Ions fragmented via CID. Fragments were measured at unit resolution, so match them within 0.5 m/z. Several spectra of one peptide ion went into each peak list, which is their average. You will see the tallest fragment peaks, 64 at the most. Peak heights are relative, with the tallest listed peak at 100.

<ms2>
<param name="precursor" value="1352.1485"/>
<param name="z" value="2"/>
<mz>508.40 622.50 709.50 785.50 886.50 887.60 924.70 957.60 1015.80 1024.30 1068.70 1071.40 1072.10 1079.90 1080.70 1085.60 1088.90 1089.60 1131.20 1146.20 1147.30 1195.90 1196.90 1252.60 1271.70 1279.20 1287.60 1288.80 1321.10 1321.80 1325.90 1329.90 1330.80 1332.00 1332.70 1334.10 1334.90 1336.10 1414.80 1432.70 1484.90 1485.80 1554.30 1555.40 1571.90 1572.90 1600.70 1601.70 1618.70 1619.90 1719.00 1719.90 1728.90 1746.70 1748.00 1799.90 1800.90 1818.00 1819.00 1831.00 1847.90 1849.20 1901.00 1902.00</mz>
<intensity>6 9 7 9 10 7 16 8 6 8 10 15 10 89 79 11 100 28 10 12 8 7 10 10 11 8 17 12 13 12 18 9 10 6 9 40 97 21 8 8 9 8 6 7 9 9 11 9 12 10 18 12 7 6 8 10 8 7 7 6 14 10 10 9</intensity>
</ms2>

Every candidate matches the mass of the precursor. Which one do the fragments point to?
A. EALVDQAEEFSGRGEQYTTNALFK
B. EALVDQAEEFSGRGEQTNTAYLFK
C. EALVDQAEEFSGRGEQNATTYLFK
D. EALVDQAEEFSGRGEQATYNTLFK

D (EALVDQAEEFSGRGEQATYNTLFK). Ion types: b and y; matched: 18 for A, 18 for B, 18 for C and 23 for D.

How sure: secure
Fragment annotation: 508.40 (y4), 622.50 (y5), 785.50 (y6), 886.50 (y7), 957.60 (y8), 1085.60 (y9), 1271.70 (y11), 1484.90 (y13), 1571.90 (y14), 1719.00 (y15), 1847.90 (y16), 924.70 (y16^2), 1088.90 (y19^2), 1146.20 (y20^2), 1252.60 (y22^2), 1287.60 (y23^2), 1432.70 (b13), 1618.70 (b15), 1746.70 (b16), 1818.00 (b17), 1831.00 (y16-NH3), 709.50 (b7-H2O), 1414.80 (b13-H2O), 1600.70 (b15-H2O), 1728.90 (b16-H2O), 1799.90 (b17-H2O), 887.60 (y7 13C), 1485.80 (y13 13C), 1572.90 (y14 13C), 1719.90 (y15 13C), 1819.00 (b17 13C)